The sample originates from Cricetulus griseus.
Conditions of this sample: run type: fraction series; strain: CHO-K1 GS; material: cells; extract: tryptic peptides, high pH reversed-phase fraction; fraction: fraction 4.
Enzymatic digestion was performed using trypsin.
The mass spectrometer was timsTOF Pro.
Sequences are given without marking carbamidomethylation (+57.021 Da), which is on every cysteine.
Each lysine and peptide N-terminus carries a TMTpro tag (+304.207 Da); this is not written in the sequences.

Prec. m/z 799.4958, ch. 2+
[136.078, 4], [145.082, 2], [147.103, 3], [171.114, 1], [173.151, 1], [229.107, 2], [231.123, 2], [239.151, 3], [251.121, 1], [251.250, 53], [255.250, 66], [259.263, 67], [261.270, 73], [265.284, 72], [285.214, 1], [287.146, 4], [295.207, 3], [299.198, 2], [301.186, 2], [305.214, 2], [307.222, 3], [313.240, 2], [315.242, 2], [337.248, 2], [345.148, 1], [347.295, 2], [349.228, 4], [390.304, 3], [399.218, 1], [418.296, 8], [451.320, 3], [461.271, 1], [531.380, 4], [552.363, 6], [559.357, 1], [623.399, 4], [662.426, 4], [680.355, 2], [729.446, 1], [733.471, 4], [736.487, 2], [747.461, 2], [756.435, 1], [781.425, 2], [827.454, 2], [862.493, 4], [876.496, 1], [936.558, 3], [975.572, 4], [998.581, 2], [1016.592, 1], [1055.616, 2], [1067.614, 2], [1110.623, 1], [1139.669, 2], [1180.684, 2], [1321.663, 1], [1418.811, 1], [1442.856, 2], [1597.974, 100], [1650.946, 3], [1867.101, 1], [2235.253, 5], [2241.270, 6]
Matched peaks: 451.320: y(1) +K | 552.363: y(2) +T | 623.399: y(3) +A | 736.487: y(4) +L | 936.558: y(6) +AE | 1067.614: y(7) +M | 1180.684: y(8) +I | 418.296: b(1) +I | 531.380: b(2) +I | 662.426: b(3) +M | 733.471: b(4) +A | 862.493: b(5) +E | 975.572: b(6) +L | 390.304: a(1) | 1597.974: precursor | 305.214: whole tag
Top candidate: IIMAELATK
Match probability: 90%
Modified residues: only the fixed ones
Theoretical neutral mass: 1596.9770 Da